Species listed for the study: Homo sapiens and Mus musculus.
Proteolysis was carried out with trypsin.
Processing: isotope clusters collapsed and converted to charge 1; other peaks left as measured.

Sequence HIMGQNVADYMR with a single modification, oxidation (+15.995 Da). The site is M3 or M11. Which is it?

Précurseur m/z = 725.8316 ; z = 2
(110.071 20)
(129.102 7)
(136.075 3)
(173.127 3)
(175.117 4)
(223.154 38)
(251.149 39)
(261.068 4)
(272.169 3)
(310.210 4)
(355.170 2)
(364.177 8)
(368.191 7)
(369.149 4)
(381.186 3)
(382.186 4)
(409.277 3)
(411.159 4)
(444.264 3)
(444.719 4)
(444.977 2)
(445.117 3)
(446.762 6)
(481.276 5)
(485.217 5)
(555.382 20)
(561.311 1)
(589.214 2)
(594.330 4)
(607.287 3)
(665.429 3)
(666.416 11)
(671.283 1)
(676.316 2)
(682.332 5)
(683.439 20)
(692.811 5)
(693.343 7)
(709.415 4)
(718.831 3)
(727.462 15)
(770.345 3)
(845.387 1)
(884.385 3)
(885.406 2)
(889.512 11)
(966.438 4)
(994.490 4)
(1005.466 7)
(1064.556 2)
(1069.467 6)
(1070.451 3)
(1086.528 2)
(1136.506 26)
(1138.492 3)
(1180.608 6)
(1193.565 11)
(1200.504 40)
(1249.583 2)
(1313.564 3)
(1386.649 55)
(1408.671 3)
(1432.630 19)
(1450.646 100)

It is M11, and not M3, that fits b_3 at 382.186, y_3 at 485.217 and y_9 at 1069.467. The modified residue is M11: HIMGQNVADYM(+15.99)R.

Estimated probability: 99%
Assigned peaks: 110.071 imm H, 136.075 imm Y, 175.117 y_1, 223.154 a_2, 251.149 b_2, 364.177 b_3-H2O, 382.186 b_3, 485.217 y_3, 671.283 y_5, 770.345 y_6, 884.385 y_7, 966.438 b_9, 1005.466 y_9-CH4SO, 1069.467 y_9, 1136.506 y_10-CH4SO, 1200.504 y_10, 1249.583 y_11-CH4SO, 1450.646 prec